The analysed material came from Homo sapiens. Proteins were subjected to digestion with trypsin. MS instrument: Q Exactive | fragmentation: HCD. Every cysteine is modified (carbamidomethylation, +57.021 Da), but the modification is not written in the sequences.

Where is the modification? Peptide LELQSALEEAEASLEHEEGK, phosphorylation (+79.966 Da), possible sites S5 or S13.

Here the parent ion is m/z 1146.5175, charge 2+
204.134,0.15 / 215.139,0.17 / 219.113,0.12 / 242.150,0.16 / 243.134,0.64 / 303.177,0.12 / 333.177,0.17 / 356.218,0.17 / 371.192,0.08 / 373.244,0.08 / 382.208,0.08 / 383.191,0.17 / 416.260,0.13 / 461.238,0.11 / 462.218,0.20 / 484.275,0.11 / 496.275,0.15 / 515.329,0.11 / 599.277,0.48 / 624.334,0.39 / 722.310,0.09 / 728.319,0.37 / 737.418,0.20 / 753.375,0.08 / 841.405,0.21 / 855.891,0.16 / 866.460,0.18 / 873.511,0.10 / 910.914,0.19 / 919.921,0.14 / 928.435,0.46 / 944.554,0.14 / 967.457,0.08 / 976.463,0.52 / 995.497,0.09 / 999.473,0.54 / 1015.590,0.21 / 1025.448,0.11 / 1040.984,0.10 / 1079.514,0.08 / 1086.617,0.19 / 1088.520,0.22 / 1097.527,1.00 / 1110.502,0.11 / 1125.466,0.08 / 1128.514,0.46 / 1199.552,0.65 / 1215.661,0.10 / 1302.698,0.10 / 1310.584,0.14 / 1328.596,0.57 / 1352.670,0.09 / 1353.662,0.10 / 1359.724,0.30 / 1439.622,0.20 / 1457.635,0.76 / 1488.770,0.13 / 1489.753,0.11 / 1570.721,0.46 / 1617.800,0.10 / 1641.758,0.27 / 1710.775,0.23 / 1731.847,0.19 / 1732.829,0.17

Compatible with y11+ at 1199.552, y12+ at 1328.596 and y13+ at 1457.635: S5. Not compatible: S13. The site is S5: LELQS[Phospho]ALEEAEASLEHEEGK.

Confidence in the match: very strong, 99%
Matched peaks: [(204.134, "y2+"), (333.177, "y3+"), (462.218, "y4+"), (599.277, "y5+"), (728.319, "y6+"), (841.405, "y7+"), (928.435, "y8+"), (999.473, "y9+"), (1128.514, "y10+"), (1199.552, "y11+"), (1328.596, "y12+"), (1457.635, "y13+"), (1570.721, "y14+"), (1641.758, "y15+"), (1025.448, "y18++"), (243.134, "b2+"), (356.218, "b3+"), (484.275, "b4+"), (722.310, "b6+"), (1110.502, "y10-H2O+"), (1310.584, "y12-H2O+"), (1439.622, "y13-H2O+"), (1710.775, "y16-H3PO4+"), (855.891, "y16-H3PO4++"), (919.921, "y17-H3PO4++"), (976.463, "y18-H3PO4++"), (1040.984, "y19-H3PO4++"), (624.334, "b6-H3PO4+"), (737.418, "b7-H3PO4+"), (866.460, "b8-H3PO4+"), (995.497, "b9-H3PO4+"), (1353.662, "b13-H3PO4+"), (1732.829, "b16-H3PO4+"), (215.139, "a2+"), (1097.527, "p-H3PO4++"), (242.150, "internal LQ"), (371.192, "internal ELQ")]